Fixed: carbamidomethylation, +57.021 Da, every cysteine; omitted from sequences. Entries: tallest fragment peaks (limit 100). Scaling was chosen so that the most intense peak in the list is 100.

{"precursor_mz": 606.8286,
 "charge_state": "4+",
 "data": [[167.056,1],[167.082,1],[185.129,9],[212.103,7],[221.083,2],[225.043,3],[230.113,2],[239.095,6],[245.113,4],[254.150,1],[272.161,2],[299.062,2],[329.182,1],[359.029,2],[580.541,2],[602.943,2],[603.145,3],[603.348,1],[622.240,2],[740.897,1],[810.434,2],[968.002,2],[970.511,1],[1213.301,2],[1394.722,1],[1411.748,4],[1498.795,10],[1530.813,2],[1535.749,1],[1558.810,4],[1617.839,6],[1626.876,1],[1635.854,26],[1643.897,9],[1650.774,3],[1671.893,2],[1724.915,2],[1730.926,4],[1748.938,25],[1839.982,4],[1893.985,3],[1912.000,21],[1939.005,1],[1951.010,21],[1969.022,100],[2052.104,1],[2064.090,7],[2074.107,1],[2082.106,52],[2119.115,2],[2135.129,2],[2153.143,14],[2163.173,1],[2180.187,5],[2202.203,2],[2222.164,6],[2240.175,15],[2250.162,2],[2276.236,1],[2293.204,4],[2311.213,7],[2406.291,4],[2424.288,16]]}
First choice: IASALGYLHSIKIVYRDLKPE + a calcium ion in place of two protons (+37.947 Da) (site open) - 0.90
From protein: Serine/threonine-protein kinase Sgk3 (SGK3, Q96BR1)
Taxon: Homo sapiens
Fragment assignments:
185.129,b2
212.103,int(ASA-H2O)
230.113,int(ASA)
245.113,y2
254.150,b3-H2O
272.161,b3
329.182,int(SALG)
622.240,y5-NH3
740.897,y12-H2O++
1498.795,y12
1617.839,y13-H2O
1635.854,y13
1730.926,y14-H2O
1748.938,y14
1893.985,y15-H2O
1912.000,y15
1939.005,b17
1951.010,y16-H2O
1969.022,y16
2052.104,b18
2064.090,y17-H2O
2082.106,y17
2135.129,y18-H2O
2153.143,y18
2163.173,b19-NH3
2180.187,b19
2222.164,y19-H2O
2240.175,y19
2293.204,y20-H2O
2311.213,y20
2424.288,precursor

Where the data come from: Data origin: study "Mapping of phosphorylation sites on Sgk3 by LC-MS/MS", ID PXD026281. The sample was taken from Homo sapiens. Affinity- and ion-exchange-purified Sgk3 was reduced, alkylated with iodoacetamide, digested with GluC in urea/ammonium bicarbonate, and desalted on C18 stagetips. Nano-LC on a C18 column with a 60 min gradient, then data-dependent HCD on a Q Exactive HF or HF-X. The proteins were cleaved with Glu-C. The software merged each recognised isotope cluster into one peak at charge 1.